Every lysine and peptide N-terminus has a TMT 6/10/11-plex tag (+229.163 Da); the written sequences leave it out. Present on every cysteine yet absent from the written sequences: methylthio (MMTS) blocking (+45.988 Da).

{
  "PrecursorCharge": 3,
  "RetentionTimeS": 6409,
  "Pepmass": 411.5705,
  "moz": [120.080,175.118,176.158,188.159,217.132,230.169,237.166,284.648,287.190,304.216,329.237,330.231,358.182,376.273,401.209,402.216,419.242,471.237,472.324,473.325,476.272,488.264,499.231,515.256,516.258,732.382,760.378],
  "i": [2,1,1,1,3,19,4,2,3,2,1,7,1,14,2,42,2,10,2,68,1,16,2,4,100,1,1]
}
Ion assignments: b(3) = 516.258, y(2) = 473.325, b(2) = 402.216, cleaved tag = 230.169, a(3) = 488.264, y(1) = 376.273, y(2) 2+ = 237.166, b(1) = 287.190, imm(F) = 120.080, b(3)-NH3 = 499.231, b(5) = 760.378, a(5) = 732.382
Candidate: GDNPFPK - very strong
Modified residues: only the fixed ones; Formula: C51[13C]8H91N11[15N]2O15; Theoretical neutral mass: 1231.6967 Da; Precursor mass error: -5.7 ppm; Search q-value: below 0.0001; Precursor neutral mass: 1231.690 Da

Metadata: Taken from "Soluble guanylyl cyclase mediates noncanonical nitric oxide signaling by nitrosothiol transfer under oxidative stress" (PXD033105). Organisms in this study: Mus musculus and Rattus norvegicus. Proteolytic enzyme: trypsin. Data acquired on Q Exactive HF.